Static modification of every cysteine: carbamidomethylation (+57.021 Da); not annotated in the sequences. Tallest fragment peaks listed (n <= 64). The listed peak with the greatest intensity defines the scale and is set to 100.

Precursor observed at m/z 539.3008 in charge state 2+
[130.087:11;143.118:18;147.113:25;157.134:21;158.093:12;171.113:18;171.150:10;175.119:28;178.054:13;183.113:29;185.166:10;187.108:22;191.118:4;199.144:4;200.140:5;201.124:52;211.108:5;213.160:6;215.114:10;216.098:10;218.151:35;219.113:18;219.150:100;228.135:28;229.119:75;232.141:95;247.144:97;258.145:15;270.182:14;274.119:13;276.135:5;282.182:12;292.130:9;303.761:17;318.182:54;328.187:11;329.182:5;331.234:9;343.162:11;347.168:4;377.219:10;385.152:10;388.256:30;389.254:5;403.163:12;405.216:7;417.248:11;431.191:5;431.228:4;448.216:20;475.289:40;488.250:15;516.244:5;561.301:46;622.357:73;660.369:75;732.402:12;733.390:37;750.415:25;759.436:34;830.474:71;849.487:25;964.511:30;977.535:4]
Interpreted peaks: {"y1-NH3": 130.087, "y1": 147.113, "y2-H2O": 200.140, "a2": 201.124, "b2-H2O": 211.108, "y2": 218.151, "b2": 229.119, "int SGL": 258.145, "int FSG-H2O": 274.119, "int FSG": 292.130, "b3": 328.187, "int SGLA": 329.182, "y3": 331.234, "int DVQ": 343.162, "y4": 388.256, "int FSGL": 405.216, "y5": 475.289, "y6": 622.357, "y7-H2O": 732.402, "y7-NH3": 733.390, "y7": 750.415, "y8": 849.487, "y9": 964.511}
Top hit: LDVQFSGLAK (very strong, 99%)
PTMs: none; Chemical formula: C49H80N12O15; Monoisotopic mass: 1076.5866 Da; Error: +0.4 ppm; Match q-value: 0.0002; Protein's organism: Equus caballus; Order taken from the database: none
Likely co-fragmented peptide: VFAVVITDGR [z=2] - y1 175.119, y2 232.141, b2 247.144, b3 318.182, y3 347.168, b4 417.248, y4 448.216, y5 561.301, y6 660.369, y7 759.436, y8 830.474

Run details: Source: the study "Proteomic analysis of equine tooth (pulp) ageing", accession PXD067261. The sample was sourced from Equus caballus. Recorded for this sample: material: dental pulp of cheek tooth; extract: guanidine hydrochloride extract. Protein digestion was performed with trypsin. Data acquired on Q Exactive HF.